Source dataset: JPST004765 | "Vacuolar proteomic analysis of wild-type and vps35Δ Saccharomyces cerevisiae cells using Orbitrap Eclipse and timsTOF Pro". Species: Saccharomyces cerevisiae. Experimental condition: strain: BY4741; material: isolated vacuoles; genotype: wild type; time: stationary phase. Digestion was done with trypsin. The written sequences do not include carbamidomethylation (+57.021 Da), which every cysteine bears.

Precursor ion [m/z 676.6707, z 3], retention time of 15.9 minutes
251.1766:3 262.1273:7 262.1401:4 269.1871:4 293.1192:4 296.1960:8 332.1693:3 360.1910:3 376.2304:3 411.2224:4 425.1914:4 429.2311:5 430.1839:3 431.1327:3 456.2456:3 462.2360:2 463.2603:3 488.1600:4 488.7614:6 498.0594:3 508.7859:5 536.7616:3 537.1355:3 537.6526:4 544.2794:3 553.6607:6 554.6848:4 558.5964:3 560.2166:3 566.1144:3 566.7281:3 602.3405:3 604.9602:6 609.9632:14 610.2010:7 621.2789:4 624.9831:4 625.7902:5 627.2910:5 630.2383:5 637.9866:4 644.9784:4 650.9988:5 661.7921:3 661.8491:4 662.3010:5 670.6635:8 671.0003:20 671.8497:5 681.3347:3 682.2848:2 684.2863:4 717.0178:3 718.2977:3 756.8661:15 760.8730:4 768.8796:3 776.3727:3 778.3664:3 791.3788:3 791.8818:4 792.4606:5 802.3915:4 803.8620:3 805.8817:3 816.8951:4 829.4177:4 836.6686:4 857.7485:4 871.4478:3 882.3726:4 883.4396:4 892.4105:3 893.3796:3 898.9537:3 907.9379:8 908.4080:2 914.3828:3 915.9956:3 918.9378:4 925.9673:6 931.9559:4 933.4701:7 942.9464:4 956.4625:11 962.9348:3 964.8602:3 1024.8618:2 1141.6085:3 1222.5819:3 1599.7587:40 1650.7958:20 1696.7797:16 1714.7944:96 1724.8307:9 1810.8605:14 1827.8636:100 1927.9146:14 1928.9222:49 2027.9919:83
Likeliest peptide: VTIDSNIM[+15.9949]YIREDSLDK - 0.90
Theoretical neutral mass: 2026.9881 Da | Error: +1.1 ppm | Intensity explained: 62% | Bond coverage: 7 of 16 | From protein: Vacuolar transporter chaperone 3 complex subunit 3 (VTC3, Q02725) | Residues: 437-453 | Protein's organism: Saccharomyces cerevisiae | Measured neutral mass: 2026.990 Da | Residues the ladder does not order: N6-R11, E12-L15, D16-K17
Annotated peaks: 262.1401 (y2 +DK), 756.8661 (y12²⁺), 1599.7587 (y13 +S), 1714.7944 (y14 +D), 1827.8636 (y15 +I), 609.9632 (y15³⁺), 1928.9222 (y16 +T), 429.2311 (b4), 661.8491 (b11²⁺), 791.3788 (y13-H2O²⁺), 791.8818 (y13-NH3²⁺), 1650.7958 (y14-CH4SO), 1696.7797 (y14-H2O), 1810.8605 (y15-NH3), 956.4625 (y16-NH3²⁺), 296.1960 (b3-H2O), 411.2224 (b4-H2O), 670.6635 (prec-H2O³⁺), 671.0003 (prec-NH3³⁺), 2027.9919 (prec)